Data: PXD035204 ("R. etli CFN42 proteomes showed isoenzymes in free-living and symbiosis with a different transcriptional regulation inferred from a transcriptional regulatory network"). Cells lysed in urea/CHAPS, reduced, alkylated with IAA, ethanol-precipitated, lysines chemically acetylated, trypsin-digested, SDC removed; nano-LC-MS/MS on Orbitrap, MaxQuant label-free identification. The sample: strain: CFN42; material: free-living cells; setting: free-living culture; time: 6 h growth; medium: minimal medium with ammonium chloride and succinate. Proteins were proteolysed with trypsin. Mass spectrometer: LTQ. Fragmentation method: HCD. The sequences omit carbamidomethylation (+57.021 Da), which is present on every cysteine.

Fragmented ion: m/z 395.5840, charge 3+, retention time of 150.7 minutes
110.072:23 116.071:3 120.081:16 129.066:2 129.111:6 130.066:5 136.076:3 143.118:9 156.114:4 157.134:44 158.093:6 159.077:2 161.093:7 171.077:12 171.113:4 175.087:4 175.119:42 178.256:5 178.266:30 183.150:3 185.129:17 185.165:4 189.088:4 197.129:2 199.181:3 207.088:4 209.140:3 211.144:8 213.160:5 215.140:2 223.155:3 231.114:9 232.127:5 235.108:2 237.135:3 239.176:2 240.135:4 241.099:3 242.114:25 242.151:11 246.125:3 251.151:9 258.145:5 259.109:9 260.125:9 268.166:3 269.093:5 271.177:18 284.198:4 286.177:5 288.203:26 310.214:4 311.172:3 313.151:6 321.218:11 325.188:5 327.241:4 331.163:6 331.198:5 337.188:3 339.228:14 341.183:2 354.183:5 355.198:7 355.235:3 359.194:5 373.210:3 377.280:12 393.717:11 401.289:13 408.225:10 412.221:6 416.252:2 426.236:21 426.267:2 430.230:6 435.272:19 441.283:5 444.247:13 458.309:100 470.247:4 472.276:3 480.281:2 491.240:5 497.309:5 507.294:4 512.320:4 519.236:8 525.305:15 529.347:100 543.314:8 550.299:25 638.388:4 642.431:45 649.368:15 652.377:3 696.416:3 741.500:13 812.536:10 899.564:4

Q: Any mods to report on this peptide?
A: No, there is none to report.

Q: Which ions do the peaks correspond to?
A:
- 129.066: int(AG)
- 143.118: int(AV-CO)
- 157.134: a2
- 158.093: y1-NH3
- 159.077: int(SA)
- 161.093: int(TS-CO)
- 171.077: int(TS-H2O)
- 171.113: int(AV)
- 175.119: y1
- 185.129: b2
- 185.165: int(VL-CO)
- 189.088: int(TS)
- 197.129: int(LT-H2O)
- 213.160: int(VL)
- 215.140: int(LT)
- 240.135: int(SAV-H2O)
- 242.114: int(TSA-H2O)
- 242.151: int(LAG)
- 258.145: int(SAV)
- 260.125: int(TSA)
- 268.166: b3-H2O
- 271.177: y2-NH3
- 284.198: int(AVL)
- 286.177: b3
- 288.203: y2
- 355.198: b4-H2O
- 355.235: int(AVLA)
- 359.194: int(TSAV)
- 373.210: b4
- 401.289: y3
- 416.252: a5
- 426.236: b5-H2O
- 441.283: y4-NH3
- 444.247: b5
- 458.309: y4
- 512.320: y5-NH3
- 525.305: b6-H2O
- 529.347: y5
- 543.314: b6
- 638.388: b7-H2O
- 642.431: y6
- 741.500: y7
- 812.536: y8
- 899.564: y9

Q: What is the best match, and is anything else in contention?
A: ALTSAVLAGLIR
Assignment confidence: 99%

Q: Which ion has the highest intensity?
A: Assignment for m/z 458.309: y4, i.e. the last 4 residues (GLIR), charge 1+.

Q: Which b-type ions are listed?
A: b2, b3, b4, b5 and b6.

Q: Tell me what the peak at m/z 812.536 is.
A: m/z 812.536, ion y8, the last 8 residues (AVLAGLIR), charge 1+.